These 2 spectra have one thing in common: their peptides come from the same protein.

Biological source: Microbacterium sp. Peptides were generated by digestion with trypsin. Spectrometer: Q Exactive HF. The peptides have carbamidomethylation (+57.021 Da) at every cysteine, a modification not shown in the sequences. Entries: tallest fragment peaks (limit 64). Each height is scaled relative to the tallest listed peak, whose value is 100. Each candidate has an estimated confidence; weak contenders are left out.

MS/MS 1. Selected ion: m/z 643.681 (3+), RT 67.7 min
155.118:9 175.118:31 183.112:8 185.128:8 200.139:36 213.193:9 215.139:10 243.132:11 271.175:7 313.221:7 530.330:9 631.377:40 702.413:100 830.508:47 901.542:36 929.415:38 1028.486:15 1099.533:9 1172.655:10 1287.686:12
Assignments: 175.12 y1 +R, 530.33 y4 +EIL, 631.38 y5 +T, 702.41 y6 +A, 830.51 y7 +K, 901.54 y8 +A, 1172.66 y11 +GDV, 1287.69 y12 +D, 200.14 b2 +KA, 313.22 b3 +L, 929.42 b9, 1028.49 b10 +V, 1099.53 b11 +A, 271.18 y2-NH3, 183.11 b2-NH3, 185.13 internal-AL, 215.14 internal-LE-CO, 243.13 internal-LE
Match: KALEEADGDVAKATEILR
Reliability: 0.99
Other possibilities: none in contention

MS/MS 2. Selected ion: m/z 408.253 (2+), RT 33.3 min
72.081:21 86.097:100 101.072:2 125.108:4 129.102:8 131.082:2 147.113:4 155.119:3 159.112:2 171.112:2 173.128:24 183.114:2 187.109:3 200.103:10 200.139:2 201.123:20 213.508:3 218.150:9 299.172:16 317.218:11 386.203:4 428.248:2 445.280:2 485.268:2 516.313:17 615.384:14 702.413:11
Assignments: 147.11 y1 +K, 218.15 y2 +A, 317.22 y3 +V, 445.28 y4 +Q, 516.31 y5 +A, 615.38 y6 +V, 702.41 y7 +S, 201.12 b2 +LS, 129.10 y1-H2O, 200.14 y2-H2O, 428.25 y4-NH3, 183.11 b2-H2O, 173.13 a2, 159.11 internal-SV-CO, 171.11 internal-VA, 187.11 internal-SV, 200.10 internal-AQ, 299.17 internal-VAQ, 386.20 internal-SVAQ, 72.08 imm. V, 86.10 imm. L/I, 101.07 imm. Q
Match: LSVAQVAK
Reliability: 0.99
Other possibilities: none in contention

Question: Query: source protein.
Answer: Translation elongation factor Ts (tsf, A0ACD4B1G6, Microbacterium maritypicum).

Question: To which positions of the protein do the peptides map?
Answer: KALEEADGDVAKATEILR (25-42), LSVAQVAK (252-259).

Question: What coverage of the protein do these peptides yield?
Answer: Sequence coverage is 9% (26 of 275 residues).